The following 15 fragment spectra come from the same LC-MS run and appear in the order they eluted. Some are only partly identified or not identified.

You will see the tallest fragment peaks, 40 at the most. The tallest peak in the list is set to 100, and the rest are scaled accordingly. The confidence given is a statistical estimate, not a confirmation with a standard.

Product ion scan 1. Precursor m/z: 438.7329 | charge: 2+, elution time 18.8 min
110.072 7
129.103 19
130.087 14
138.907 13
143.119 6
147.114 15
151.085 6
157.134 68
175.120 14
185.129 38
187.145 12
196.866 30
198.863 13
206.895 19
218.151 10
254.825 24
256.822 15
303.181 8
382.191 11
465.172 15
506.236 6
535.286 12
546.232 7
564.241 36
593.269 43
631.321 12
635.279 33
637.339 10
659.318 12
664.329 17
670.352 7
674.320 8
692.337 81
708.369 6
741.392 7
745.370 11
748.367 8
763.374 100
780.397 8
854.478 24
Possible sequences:
1. LAVSHEAK with a sodium ion in place of a proton (+21.982 Da); the site is not settled, 0.90
Species: Candida albicans
Annotated peaks: 763.374 = y7, 692.337 = y6, 157.134 = a2, 593.269 = y5, 185.129 = b2, 129.103 = y1-H2O, 147.114 = y1, 130.087 = y1-NH3, 631.321 = a6, 659.318 = b6, 382.191 = y7^2, 745.370 = y7-H2O, 218.151 = y2, 110.072 = Imm-H, 506.236 = y4

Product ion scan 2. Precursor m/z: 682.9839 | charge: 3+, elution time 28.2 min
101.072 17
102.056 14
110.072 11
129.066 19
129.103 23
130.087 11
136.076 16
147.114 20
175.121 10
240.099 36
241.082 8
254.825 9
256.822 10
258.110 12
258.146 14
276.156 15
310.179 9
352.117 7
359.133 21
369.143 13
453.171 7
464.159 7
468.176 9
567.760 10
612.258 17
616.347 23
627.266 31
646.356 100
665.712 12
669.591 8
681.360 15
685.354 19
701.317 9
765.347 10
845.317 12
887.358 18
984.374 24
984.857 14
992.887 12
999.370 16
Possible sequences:
1. QQELEQEQEQEQKDEK via the M+1 peak, 0.50
2. QQ[+0.9840]ELEQEQEQEQKDEK, 0.05
3. none of these, 0.45
A deamidated peptide is hard to tell from a heavier isotope of the unmodified one.
Annotated peaks (best match): 240.099 = b2-NH3, 129.103 = y1-H2O, 147.114 = y1, 101.072 = a1, 276.156 = y2, 258.146 = y2-H2O, 102.056 = Imm-E, 369.143 = b3-NH3, 130.087 = y1-NH3, 765.347 = y12-H2O^2, 701.317 = y11-NH3^2

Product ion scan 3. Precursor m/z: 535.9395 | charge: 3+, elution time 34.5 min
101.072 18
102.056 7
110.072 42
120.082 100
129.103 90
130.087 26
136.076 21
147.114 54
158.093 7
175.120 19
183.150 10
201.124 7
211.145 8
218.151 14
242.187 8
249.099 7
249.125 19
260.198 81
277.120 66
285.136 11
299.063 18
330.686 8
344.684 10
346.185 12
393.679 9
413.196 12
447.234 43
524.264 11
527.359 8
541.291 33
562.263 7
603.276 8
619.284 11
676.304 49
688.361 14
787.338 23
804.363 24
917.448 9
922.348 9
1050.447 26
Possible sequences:
1. KFQHFIQGGDTGNR via the M+1 peak, 0.99
Species: Candida albicans
Annotated peaks: 120.082 = Imm-F, 676.304 = y7, 447.234 = y4, 110.072 = Imm-H, 541.291 = b4, 804.363 = y8, 787.338 = y8-NH3, 175.120 = y1, 101.072 = Imm-Q, 688.361 = b5, 413.196 = FQH internal, 346.185 = y3, 619.284 = y6, 285.136 = HF internal, 524.264 = b4-NH3, 344.684 = b5^2, 917.448 = y9, 393.679 = y8-H2O^2, 562.263 = y5, 158.093 = y1-NH3

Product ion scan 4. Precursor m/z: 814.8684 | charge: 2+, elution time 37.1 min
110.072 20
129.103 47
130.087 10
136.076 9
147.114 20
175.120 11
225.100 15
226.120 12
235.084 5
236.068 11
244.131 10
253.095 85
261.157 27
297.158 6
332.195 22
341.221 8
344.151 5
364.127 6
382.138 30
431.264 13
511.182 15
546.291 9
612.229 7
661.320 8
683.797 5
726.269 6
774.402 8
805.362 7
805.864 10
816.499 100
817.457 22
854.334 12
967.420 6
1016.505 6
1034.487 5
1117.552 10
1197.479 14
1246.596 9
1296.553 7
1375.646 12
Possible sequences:
1. DHEETNQLDDVANK via the M+1 peak, 0.99
Species: Candida albicans
Annotated peaks: 253.095 = b2, 129.103 = y1-H2O, 382.138 = b3, 261.157 = y2, 332.195 = y3, 147.114 = y1, 110.072 = Imm-H, 511.182 = b4, 225.100 = a2, 1197.479 = b10, 431.264 = y4, 1375.646 = y12, 854.334 = b7, 1117.552 = y10, 805.864 = precursor-NH3^2, 244.131 = y2-NH3, 130.087 = y1-NH3, 1246.596 = y11, 546.291 = y5, 661.320 = y6, 774.402 = y7, 612.229 = b5, 1296.553 = b11, 805.362 = precursor-H2O^2, 364.127 = b3-H2O, 726.269 = b6, 967.420 = b8, 1016.505 = y9, 235.084 = b2-H2O

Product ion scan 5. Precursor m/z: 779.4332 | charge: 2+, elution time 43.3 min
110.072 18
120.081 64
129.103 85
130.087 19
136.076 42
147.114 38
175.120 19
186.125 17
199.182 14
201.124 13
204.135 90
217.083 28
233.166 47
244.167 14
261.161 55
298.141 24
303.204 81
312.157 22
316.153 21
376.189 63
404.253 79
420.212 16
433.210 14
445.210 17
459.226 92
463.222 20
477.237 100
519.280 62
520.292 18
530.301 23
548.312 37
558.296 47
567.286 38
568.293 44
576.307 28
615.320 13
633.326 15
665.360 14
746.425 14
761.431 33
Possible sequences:
1. LLTYDHQ[+0.9840]LRPTAK via the M+1 peak, 0.30
2. LLTYDHQLRPTAK via the M+2 peak, 0.20
3. none of these, 0.50
A deamidated peptide is hard to tell from a heavier isotope of the unmodified one.
Annotated peaks (best match): 129.103 = y1-H2O, 136.076 = Imm-Y, 147.114 = y1, 130.087 = y1-NH3, 110.072 = Imm-H, 199.182 = a2, 615.320 = y10^2, 201.124 = y2-NH3

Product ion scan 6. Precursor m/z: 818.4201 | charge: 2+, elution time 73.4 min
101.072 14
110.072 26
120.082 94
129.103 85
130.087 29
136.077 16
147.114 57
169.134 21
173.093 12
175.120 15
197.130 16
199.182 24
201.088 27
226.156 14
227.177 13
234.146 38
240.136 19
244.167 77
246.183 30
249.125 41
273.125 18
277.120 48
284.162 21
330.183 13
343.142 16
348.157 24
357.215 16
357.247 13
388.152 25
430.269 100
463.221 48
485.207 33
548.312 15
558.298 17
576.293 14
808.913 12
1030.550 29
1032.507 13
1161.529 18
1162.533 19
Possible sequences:
1. EAFEKAELDNIEVK via the M+1 peak, 0.75
2. none of these, 0.25
Annotated peaks: 120.082 = Imm-F, 129.103 = y1-H2O, 147.114 = y1, 246.183 = y2, 1030.550 = y9, 130.087 = y1-NH3, 201.088 = b2, 348.157 = b3, 357.215 = y3-H2O, 173.093 = a2, 808.913 = precursor-H2O^2

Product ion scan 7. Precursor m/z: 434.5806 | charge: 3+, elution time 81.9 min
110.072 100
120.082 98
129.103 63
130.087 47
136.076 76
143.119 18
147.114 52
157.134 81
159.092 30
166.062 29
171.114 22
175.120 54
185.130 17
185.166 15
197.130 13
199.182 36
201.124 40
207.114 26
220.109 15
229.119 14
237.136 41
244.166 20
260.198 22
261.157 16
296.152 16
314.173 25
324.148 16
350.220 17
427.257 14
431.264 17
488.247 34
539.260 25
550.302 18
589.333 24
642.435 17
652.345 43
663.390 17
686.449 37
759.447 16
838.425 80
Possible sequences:
1. IIVHWLNYSR via the M+1 peak, 0.99
Species: Candida albicans
Annotated peaks: 110.072 = Imm-H, 838.425 = y6, 136.076 = Imm-Y, 175.120 = y1, 652.345 = y5, 199.182 = a2, 488.247 = y7^2, 159.092 = Imm-W, 539.260 = y4, 350.220 = IVH internal

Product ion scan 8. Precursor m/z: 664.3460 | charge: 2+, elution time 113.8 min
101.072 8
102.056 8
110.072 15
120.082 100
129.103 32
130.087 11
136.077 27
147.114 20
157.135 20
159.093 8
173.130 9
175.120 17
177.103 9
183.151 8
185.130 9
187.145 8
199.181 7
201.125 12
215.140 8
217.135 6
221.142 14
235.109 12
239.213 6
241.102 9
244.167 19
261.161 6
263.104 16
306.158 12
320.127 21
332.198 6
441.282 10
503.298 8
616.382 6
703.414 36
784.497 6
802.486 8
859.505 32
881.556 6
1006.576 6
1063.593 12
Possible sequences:
1. FDGFGVSLINTR via the M+2 peak, 0.90
Species: Candida albicans
Annotated peaks: 120.082 = Imm-F, 703.414 = y6, 859.505 = y8, 320.127 = b3, 175.120 = y1, 263.104 = b2, 201.125 = SL internal, 235.109 = a2, 1063.593 = y10, 173.130 = SL-CO internal, 802.486 = y7, 503.298 = y4, 1006.576 = y9, 616.382 = y5

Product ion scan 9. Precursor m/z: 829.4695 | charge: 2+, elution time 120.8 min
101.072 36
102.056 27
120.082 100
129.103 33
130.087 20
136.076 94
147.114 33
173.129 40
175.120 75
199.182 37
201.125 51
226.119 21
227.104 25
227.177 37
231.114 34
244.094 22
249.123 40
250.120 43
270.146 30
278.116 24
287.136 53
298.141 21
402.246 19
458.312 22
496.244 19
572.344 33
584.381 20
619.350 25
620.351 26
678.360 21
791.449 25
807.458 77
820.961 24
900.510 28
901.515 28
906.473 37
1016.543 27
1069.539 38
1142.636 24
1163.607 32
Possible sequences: no confident match

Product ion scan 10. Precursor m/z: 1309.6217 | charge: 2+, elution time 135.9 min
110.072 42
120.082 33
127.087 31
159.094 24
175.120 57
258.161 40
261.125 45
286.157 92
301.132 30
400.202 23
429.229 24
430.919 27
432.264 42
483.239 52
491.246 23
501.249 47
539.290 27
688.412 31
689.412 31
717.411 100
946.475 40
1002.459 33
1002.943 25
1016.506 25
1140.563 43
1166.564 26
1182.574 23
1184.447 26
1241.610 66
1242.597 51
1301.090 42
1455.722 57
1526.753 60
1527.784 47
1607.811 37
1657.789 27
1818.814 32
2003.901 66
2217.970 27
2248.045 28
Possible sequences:
1. VWNTIGEC[+57.0215]MATLTGHNDWVSAVR via the M+1 peak, 0.99
Species: Candida albicans
Annotated peaks: 717.411 = y6, 286.157 = b2, 1241.610 = y11, 2003.901 = y18, 1526.753 = y14, 1455.722 = y13, 175.120 = y1, 483.239 = b4-H2O, 501.249 = b4, 1140.563 = y10, 110.072 = Imm-H, 432.264 = y4, 258.161 = a2, 946.475 = y8, 1002.459 = y18^2, 301.132 = WN internal, 1657.789 = y15, 1166.564 = y21^2, 159.094 = Imm-W, 400.202 = b3

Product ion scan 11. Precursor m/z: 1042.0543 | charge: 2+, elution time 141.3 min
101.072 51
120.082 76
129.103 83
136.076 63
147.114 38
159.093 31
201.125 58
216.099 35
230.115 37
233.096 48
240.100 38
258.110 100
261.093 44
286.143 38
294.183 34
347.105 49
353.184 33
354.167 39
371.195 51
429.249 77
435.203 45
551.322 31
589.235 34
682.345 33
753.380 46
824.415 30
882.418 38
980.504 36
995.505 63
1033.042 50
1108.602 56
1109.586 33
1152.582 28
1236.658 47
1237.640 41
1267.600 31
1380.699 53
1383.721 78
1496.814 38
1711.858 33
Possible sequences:
1. QEISQLFQIIESDKEFK via the M+1 peak, 0.98
Species: Candida albicans
Annotated peaks: 258.110 = b2, 129.103 = y1-H2O, 1383.721 = y11, 120.082 = Imm-F, 995.505 = y8, 201.125 = IS internal, 1108.602 = y9, 371.195 = b3, 101.072 = a1, 1033.042 = precursor-NH3^2, 1236.658 = y10, 753.380 = y6, 354.167 = b3-NH3, 147.114 = y1, 882.418 = y7, 1496.814 = y12, 240.100 = b2-H2O, 230.115 = a2, 216.099 = SQ internal, 294.183 = y2, 353.184 = b3-H2O, 682.345 = b6-NH3, 551.322 = y4

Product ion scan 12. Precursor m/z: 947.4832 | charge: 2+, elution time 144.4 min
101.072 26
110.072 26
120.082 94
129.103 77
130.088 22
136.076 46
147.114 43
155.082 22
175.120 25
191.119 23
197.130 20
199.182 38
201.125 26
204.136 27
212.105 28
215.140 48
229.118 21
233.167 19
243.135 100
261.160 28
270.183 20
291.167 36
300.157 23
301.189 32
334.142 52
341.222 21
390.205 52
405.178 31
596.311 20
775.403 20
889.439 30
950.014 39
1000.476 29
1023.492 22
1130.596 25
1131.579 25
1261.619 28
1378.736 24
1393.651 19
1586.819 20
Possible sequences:
1. LEFLEMLQNGQDLASGK via the M+1 peak, 0.99
Species: Candida albicans
Annotated peaks: 243.135 = b2, 120.082 = Imm-F, 129.103 = y1-H2O, 390.205 = b3, 215.140 = a2, 147.114 = y1, 291.167 = y3, 889.439 = y9, 1000.476 = y10-NH3, 261.160 = FL internal, 1261.619 = y12, 204.136 = y2, 101.072 = Imm-Q, 201.125 = DL-CO internal, 1130.596 = y11, 300.157 = DLA internal, 130.088 = y1-NH3, 229.118 = DL internal, 775.403 = y8, 233.167 = FL-CO internal

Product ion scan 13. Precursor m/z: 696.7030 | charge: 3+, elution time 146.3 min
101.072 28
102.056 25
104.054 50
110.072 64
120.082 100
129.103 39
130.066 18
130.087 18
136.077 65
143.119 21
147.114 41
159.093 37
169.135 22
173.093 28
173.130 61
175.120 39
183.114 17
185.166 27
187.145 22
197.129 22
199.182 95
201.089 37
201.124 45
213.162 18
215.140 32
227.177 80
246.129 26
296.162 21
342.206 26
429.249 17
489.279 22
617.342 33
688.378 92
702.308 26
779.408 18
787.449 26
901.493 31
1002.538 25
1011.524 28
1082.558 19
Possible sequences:
1. LIILDEADAMTNVAQNSLR via the M+1 peak, 0.90
Species: Candida albicans
Annotated peaks: 199.182 = a2, 688.378 = y6, 227.177 = b2, 104.054 = Imm-M, 175.120 = y1, 617.342 = y5, 901.493 = y8, 101.072 = Imm-Q, 342.206 = ILD internal, 787.449 = y7, 1002.538 = y9, 102.056 = Imm-E, 489.279 = y4

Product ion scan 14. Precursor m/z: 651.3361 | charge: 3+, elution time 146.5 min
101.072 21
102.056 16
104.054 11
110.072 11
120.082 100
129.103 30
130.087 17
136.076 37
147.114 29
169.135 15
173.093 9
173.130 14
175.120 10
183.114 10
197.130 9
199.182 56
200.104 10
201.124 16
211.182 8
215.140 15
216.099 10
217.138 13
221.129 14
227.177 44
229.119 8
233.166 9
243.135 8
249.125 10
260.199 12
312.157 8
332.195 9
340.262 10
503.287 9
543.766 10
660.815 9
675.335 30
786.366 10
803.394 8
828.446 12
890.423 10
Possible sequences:
1. LLIMTFLDNSQGDNELK via the M+1 peak, 0.98
Species: Candida albicans
Annotated peaks: 120.082 = Imm-F, 199.182 = a2, 227.177 = b2, 129.103 = y1-H2O, 675.335 = y6, 147.114 = y1, 101.072 = Imm-Q, 130.087 = y1-NH3, 102.056 = Imm-E, 201.124 = LD-CO internal, 215.140 = EL-CO internal, 221.129 = TF-CO internal, 260.199 = y2, 104.054 = Imm-M, 249.125 = TF internal, 340.262 = b3, 890.423 = y8, 786.366 = y7-NH3, 216.099 = SQ internal, 503.287 = y4, 243.135 = EL internal, 803.394 = y7, 229.119 = LD internal

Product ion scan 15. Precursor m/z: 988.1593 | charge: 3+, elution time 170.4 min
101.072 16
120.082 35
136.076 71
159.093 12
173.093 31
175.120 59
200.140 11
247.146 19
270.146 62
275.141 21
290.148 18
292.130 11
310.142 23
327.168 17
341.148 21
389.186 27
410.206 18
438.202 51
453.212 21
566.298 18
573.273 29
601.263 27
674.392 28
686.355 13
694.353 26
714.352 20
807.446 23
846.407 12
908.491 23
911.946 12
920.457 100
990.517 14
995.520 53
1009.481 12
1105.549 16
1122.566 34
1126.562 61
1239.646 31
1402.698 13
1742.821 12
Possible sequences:
1. GQGALGYAQYLPPDQYLMSTLQLYDR via the M+1 peak, 0.99
Species: Candida albicans
Annotated peaks: 920.457 = y15^2, 136.076 = Imm-Y, 1126.562 = y9, 175.120 = y1, 995.520 = y8, 438.202 = PPDQ internal, 1122.566 = b11, 1239.646 = y10, 601.263 = PPDQY internal, 694.353 = y5, 908.491 = y7, 310.142 = PPD internal, 807.446 = y6, 453.212 = y3, 275.141 = y4-NH3^2, 341.148 = PDQ internal, 714.352 = PPDQYL internal, 410.206 = b5-NH3, 566.298 = y4, 290.148 = y2, 101.072 = Imm-Q, 1105.549 = b11-NH3, 1402.698 = y11, 1009.481 = b10, 911.946 = y15-NH3^2, 846.407 = b9, 292.130 = QY internal

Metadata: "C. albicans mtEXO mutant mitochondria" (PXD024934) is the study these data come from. Organism(s): Candida albicans. Sample details: material: isolated mitochondria; extract: FASP trypsin digest. The peptides result from digestion with trypsin. The peptide ions were fragmented by HCD; the mass spectrometer was LTQ Orbitrap Elite.